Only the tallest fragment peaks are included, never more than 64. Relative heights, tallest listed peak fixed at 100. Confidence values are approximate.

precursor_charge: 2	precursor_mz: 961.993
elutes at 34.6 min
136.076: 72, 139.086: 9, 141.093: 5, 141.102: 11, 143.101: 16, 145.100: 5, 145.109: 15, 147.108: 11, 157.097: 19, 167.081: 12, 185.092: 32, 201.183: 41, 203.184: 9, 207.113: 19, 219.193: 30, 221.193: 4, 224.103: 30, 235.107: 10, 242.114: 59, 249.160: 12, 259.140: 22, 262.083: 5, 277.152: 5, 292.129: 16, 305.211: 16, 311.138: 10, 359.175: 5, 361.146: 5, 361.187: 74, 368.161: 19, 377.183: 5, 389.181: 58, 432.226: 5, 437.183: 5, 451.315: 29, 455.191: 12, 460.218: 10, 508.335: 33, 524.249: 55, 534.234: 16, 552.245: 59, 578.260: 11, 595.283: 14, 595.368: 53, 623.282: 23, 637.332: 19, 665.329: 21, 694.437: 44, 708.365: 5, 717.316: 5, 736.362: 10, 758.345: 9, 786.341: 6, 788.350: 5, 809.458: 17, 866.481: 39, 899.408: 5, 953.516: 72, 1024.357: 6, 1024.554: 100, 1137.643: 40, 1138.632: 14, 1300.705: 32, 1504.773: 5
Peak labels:
451.32 → y1 +K(+304.21)
508.34 → y2 +G
595.37 → y3 +S
694.44 → y4 +V
809.46 → y5 +D
866.48 → y6 +G
953.52 → y7 +S
1024.55 → y8 +A
1137.64 → y9 +I
1300.71 → y10 +Y
1504.77 → y12 +GF
235.11 → b2 +YA
623.28 → b6
786.34 → b7 +Y
899.41 → b8 +I
207.11 → a2
595.28 → a6
758.35 → a7
157.10 → int PS-CO
167.08 → int PS-H2O
185.09 → int PS
224.10 → int PSG-H2O
242.11 → int PSG
249.16 → int YI-CO
277.15 → int YI
292.13 → int SGF
311.14 → int FY
368.16 → int GFY
389.18 → int PSGF
455.19 → int SGFY
552.25 → int PSGFY
665.33 → int PSGFYI
136.08 → imm. Y
305.21 → cleaved tag
Possible identities:
#1 YAPSGFYIASGDVSGK(+304.21), 99%
Matched intensity: 70%
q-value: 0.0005
Measured neutral mass: 1921.971 Da
Stretches of unproven order: Y1-A2, P3-S4, G5-F6

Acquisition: The protease here was trypsin. The mass spectrometer was Q Exactive.